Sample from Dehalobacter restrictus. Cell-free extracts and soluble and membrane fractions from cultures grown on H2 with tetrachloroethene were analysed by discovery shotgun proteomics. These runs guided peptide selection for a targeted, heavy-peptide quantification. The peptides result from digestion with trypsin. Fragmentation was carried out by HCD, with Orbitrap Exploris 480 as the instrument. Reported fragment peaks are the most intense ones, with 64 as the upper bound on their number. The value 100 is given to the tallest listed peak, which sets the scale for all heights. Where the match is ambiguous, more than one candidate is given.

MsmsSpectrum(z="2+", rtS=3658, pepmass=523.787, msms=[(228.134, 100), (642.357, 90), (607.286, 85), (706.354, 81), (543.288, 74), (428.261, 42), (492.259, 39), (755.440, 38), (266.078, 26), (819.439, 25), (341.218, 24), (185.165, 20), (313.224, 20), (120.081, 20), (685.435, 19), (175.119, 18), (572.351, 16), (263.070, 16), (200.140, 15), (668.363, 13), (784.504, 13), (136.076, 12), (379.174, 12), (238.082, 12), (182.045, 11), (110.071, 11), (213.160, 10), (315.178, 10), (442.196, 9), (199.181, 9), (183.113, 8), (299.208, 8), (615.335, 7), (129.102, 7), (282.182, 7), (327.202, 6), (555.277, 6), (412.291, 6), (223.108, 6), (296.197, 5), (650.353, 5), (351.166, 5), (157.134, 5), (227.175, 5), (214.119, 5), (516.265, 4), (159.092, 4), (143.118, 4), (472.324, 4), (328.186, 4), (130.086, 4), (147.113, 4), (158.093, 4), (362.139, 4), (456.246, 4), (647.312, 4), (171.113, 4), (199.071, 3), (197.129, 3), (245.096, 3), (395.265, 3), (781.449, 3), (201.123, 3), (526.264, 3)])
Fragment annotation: 175.12 (y1 +R), 379.17 (y3 +GM[Oxidation]), 492.26 (y4 +L), 607.29 (y5 +D), 706.35 (y6 +V), 819.44 (y7 +L), 228.13 (b3 +GGL), 341.22 (b4 +L), 158.09 (y1-NH3), 315.18 (y3-CH4SO), 428.26 (y4-CH4SO), 543.29 (y5-CH4SO), 642.36 (y6-CH4SO), 755.44 (y7-CH4SO), 200.14 (a3), 313.22 (a4), 328.19 (int. LVD)
ID: GGLLVDLGM[Oxidation]R [99%]
Chemical formula: C44H79N13O14S
Monoisotopic mass: 1045.5590 Da
Bond coverage: 6 of 9
Observed mass: 1045.559 Da